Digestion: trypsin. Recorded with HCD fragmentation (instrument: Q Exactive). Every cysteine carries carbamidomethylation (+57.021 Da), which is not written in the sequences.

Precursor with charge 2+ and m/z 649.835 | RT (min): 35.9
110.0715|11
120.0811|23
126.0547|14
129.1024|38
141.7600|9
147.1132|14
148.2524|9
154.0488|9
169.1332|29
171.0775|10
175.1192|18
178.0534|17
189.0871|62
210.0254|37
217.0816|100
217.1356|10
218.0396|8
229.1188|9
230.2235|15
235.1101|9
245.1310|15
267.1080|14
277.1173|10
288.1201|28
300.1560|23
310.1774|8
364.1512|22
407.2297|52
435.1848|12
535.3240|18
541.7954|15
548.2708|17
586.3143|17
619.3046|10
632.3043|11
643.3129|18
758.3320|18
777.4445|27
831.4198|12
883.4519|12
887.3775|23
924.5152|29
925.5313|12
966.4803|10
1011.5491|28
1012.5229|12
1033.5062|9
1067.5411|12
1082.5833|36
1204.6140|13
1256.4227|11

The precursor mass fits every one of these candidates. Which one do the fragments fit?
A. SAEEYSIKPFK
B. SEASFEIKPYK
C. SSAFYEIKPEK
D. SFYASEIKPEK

Answer: B
b and y ion matches: 3 for A, 11 for B, 1 for C and 2 for D.

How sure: confident, 99%
Peak identities: b2 217.0816, a2 189.0871, y3 407.2297, y1-H2O 129.1024, y9 1082.5833, y7 924.5152, b3 288.1201, y8 1011.5491, y6 777.4445, imm. F 120.0811, SFE internal 364.1512, y4 535.3240, y9 2+ 541.7954, y1 147.1132, EASF internal 435.1848, FE internal 277.1173, y2 310.1774